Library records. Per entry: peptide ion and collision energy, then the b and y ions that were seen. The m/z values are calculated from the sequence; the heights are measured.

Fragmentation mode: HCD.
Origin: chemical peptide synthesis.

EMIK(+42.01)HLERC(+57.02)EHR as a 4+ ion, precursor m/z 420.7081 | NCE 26
(175.119,11) y1
(312.178,7) y2
(333.831,3) y7³⁺
(379.180,4) y5²⁺
(379.517,28) y8³⁺
(436.219,100) y9³⁺
(443.701,13) y6²⁺
(462.236,1) b7²⁺
(473.914,87) y10³⁺
(500.243,25) y7²⁺
(517.594,13) y11³⁺
(568.773,64) y8²⁺
(653.825,32) y9²⁺
(710.367,3) y10²⁺

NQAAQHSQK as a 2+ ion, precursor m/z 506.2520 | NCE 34
(147.113,23) y1
(243.109,63) b2
(275.171,6) y2
(314.146,24) b3
(349.683,3) y6²⁺
(362.203,28) y3
(385.201,8) y7²⁺
(449.230,5) y8²⁺
(499.262,34) y4
(627.321,13) y5
(650.300,3) b6
(698.358,57) y6
(737.333,2) b7
(769.395,100) y7
(865.391,2) b8
(897.454,2) y8

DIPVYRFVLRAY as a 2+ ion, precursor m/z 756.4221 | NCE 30
(229.118,2) b2
(253.118,2) y2
(326.171,1) b3
(621.372,1) y5
(630.367,8) b10²⁺
(642.367,15) y10²⁺
(665.885,2) b11²⁺
(698.909,100) y11²⁺
(744.404,1) b6
(768.440,3) y6

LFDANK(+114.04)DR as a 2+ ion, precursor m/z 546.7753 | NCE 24
(175.119,6) y1
(261.160,27) b2
(290.146,5) y2
(376.187,12) b3
(416.699,7) y6²⁺
(490.233,22) y7²⁺
(532.284,9) y3
(646.327,15) y4
(717.364,21) y5
(803.405,4) b6
(832.391,100) y6
(979.459,12) y7

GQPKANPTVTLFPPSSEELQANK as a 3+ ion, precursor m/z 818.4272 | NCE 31
(147.113,11) y1
(186.087,30) b2
(261.156,4) y2
(283.140,2) b3
(332.193,6) y3
(347.188,2) b7²⁺
(397.711,6) b8²⁺
(411.235,4) b4
(447.246,4) b9²⁺
(460.251,4) y4
(497.769,17) b10²⁺
(551.772,11) y10²⁺
(573.336,4) y5
(596.315,6) b6
(600.299,100) y11²⁺
(673.833,6) y12²⁺
(702.378,4) y6
(794.416,6) b8
(893.484,4) b9
(918.453,6) y8
(994.532,9) b10
(1005.485,4) y9
(1102.537,22) y10
(1107.616,9) b11
(1199.590,81) y11
(1254.684,11) b12
(1346.659,13) y12

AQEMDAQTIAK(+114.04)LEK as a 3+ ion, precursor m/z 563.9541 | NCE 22
(147.113,5) y1
(200.103,46) b2
(276.155,4) y2
(329.146,9) b3
(351.711,3) y5²⁺
(389.239,6) y3
(408.253,7) y6²⁺
(458.777,6) y7²⁺
(460.186,2) b4
(522.806,2) y8²⁺
(575.213,7) b5
(615.838,8) y10²⁺
(631.377,11) y4
(646.250,5) b6
(681.358,21) y11²⁺
(702.414,42) y5
(745.880,100) y12²⁺
(774.309,5) b7
(809.909,2) y13²⁺
(815.499,13) y6
(875.356,8) b8
(916.546,16) y7
(1044.605,2) y8

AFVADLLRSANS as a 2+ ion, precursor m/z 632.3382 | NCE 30
(219.113,100) b2
(220.093,16) y2
(318.181,40) b3
(389.218,7) b4
(504.245,4) b5
(534.263,23) y5
(617.329,4) b6
(647.347,33) y6
(760.431,28) y7
(875.458,53) y8
(886.515,10) b8
(946.495,93) y9
(973.547,6) b9
(1044.584,14) b10
(1045.564,51) y10

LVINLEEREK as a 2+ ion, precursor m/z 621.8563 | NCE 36
(147.113,6) y1
(213.160,71) b2
(326.244,5) b3
(402.217,6) y6²⁺
(432.257,11) y3
(440.287,4) b4
(459.238,14) y7²⁺
(515.780,22) y8²⁺
(553.371,1) b5
(561.299,27) y4
(565.314,6) y9²⁺
(690.342,38) y5
(803.426,45) y6
(917.469,97) y7
(1030.553,100) y8
(1129.621,8) y9

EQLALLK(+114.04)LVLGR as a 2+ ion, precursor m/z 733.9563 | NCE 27
(175.119,7) y1
(232.140,87) y2
(258.108,37) b2
(345.224,50) y3
(371.193,23) b3
(442.230,25) b4
(444.293,43) y4
(555.314,26) b5
(557.377,46) y5
(605.406,29) y10²⁺
(668.398,18) b6
(799.515,74) y6
(910.536,9) b7
(912.599,100) y7
(1023.620,12) b8
(1025.683,84) y8
(1096.720,77) y9
(1122.688,23) b9
(1209.804,38) y10
(1235.772,33) b10

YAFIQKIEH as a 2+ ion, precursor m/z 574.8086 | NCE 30
(156.077,66) y1
(235.108,79) b2
(285.119,21) y2
(382.176,48) b3
(384.224,13) y6²⁺
(398.203,15) y3
(457.758,100) y7²⁺
(493.277,37) y8²⁺
(526.298,34) y4
(654.357,55) y5
(751.414,5) b6
(767.441,43) y6
(864.498,13) b7
(914.509,53) y7
(985.547,11) y8
(993.540,20) b8